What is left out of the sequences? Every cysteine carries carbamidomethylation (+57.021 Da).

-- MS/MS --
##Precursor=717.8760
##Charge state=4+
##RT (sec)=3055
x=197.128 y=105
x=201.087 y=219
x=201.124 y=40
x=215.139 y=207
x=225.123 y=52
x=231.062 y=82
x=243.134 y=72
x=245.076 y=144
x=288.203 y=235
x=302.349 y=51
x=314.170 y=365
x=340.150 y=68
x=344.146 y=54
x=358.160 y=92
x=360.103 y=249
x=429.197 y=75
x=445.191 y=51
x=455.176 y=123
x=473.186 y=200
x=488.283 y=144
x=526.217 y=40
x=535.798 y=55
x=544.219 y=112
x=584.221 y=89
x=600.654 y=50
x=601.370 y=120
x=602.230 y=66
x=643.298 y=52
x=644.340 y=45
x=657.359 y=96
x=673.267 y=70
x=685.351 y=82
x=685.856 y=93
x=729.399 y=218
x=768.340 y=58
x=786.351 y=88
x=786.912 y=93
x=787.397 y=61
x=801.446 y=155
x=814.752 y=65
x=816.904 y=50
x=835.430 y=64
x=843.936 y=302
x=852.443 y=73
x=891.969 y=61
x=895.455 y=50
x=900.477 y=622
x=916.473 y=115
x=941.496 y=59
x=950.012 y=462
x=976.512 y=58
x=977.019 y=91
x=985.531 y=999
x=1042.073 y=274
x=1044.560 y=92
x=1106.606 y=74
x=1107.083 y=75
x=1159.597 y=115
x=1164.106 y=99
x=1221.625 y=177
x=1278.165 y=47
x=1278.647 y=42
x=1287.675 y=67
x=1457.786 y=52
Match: IAELDDEIAVLNDGLKDKDAEIAELR (firm, 99%)
Elemental formula: C123H206N32O46 | Theoretical neutral mass: 2867.4764 Da | Error: -0.5 ppm | Backbone bonds with an ion: 20 of 25 | Residues the ladder does not order: I1-A2, G14-L15, A20-E21, A23-E24, L25-R26
Fragment ions: y2+ = 288.20 | y4+ = 488.28 | y5+ = 601.37 | y7+ = 801.45 | y8+ = 916.47 | y9+ = 1044.56 | y10+ = 1159.60 | y11+ = 1287.68 | y11++ = 644.34 | y13+ = 1457.79 | y13++ = 729.40 | y14++ = 786.91 | y15++ = 843.94 | y16++ = 900.48 | y16+++ = 600.65 | y17++ = 950.01 | y18++ = 985.53 | y18+++ = 657.36 | y19++ = 1042.07 | y20++ = 1106.61 | y21++ = 1164.11 | y22++ = 1221.63 | y22+++ = 814.75 | y23++ = 1278.17 | y23+++ = 852.44 | y24+++ = 895.46 | b3+ = 314.17 | b7+ = 786.35 | b18++ = 977.02 | y15-NH3++ = 835.43 | y16-NH3++ = 891.97 | y17-NH3++ = 941.50 | y18-H2O++ = 976.51 | b7-H2O+ = 768.34 | b12-H2O+ = 1278.65 | internal-AE = 201.09 | internal-EL-CO = 215.14 | internal-EL-H2O = 225.12 | internal-DD = 231.06 | internal-EL = 243.13 | internal-DE = 245.08 | internal-ELD-H2O = 340.15 | internal-LDD = 344.15 | internal-ELD = 358.16 | internal-DDE = 360.10 | internal-AELD = 429.20 | internal-ELDD = 473.19

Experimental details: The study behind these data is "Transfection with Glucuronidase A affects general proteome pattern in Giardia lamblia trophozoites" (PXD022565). This one is from Giardia duodenalis assemblage B. The study tests how stable transfection with a plasmid expressing a foreign gene (E. coli glucuronidase A, GusA, with a puromycin resistance marker) changes the whole proteome of Giardia lamblia WBC6 trophozoites. Untransfected and GusA-transfected trophozoites were compared by label-free shotgun proteomics with three biological replicates each and three repeat injections. Trophozoite pellets lysed in 8 M urea, reduced, alkylated, acetone precipitated, trypsin digested; 500 ng injected in triplicate on EASY-nLC 1000 C18 60 min gradient, Q Exactive HF, top-15 data-dependent acquisition. Sample details: strain: WBC6; material: trophozoites; genotype: wild type (untransfected); medium: modified TYI-S-33. Protease: trypsin. The peptide ions were fragmented by HCD; the mass spectrometer was Q Exactive HF.